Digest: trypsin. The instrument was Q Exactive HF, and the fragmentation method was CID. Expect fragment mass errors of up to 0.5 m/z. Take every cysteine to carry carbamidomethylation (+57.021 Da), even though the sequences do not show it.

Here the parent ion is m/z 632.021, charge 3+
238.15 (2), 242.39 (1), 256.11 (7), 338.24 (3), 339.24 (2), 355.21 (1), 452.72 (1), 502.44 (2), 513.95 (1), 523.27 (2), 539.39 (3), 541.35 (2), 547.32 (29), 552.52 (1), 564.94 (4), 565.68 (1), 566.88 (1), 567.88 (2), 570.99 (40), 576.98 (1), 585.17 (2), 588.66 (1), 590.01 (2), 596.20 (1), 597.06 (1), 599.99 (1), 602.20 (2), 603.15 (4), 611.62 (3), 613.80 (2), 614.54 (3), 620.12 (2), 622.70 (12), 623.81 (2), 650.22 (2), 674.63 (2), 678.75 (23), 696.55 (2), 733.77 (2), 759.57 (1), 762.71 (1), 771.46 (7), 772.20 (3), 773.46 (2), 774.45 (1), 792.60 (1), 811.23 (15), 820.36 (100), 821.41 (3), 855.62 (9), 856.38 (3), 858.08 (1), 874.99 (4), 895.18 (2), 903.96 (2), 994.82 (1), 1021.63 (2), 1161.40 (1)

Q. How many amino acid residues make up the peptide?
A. 18 residues long.

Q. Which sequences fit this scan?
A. SPAPGEPPFIKVGDKVQK
How sure: 99%
Close rivals: nothing close

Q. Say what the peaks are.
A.
b3	256.11
y4	502.44
b6	539.39
y15^3+	547.32
y16^3+	570.99
y12^2+	678.75
y14^2+	771.46
y15^2+	820.36
y16^2+	855.62
y17^2+	903.96

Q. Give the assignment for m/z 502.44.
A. The ion observed at m/z 502.44 is y4. It represents the last 4 residues (KVQK), charge 1+.

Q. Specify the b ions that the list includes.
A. b3 and b6.